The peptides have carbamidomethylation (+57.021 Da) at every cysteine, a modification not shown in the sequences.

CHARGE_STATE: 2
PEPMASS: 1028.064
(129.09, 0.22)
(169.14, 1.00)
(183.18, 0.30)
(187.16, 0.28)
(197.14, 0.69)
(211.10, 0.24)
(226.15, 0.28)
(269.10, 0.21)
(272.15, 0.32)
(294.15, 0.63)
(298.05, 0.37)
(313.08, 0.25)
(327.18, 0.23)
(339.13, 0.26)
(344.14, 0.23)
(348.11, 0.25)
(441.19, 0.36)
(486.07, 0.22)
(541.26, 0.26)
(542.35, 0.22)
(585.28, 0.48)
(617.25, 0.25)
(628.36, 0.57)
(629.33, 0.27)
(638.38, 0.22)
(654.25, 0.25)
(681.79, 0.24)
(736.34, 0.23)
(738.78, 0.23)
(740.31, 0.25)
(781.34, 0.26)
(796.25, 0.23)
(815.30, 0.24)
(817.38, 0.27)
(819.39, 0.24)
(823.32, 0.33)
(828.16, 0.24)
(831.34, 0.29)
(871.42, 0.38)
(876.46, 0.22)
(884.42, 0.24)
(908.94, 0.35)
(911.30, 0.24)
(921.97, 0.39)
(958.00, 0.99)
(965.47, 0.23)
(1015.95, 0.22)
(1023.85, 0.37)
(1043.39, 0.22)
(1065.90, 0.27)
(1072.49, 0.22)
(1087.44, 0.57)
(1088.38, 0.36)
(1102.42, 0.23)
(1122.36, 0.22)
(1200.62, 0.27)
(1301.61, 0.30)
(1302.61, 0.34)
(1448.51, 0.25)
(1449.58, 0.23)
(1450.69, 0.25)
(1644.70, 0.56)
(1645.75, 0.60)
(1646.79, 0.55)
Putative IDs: not identified

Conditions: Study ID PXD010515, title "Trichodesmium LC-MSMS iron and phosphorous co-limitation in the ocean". The sample analysed here came from Trichodesmium erythraeum IMS101. Sample conditions: strain: IMS101. Digestion: trypsin. The measurements were made on Orbitrap Fusion. Fragment tolerance: 0.5 m/z.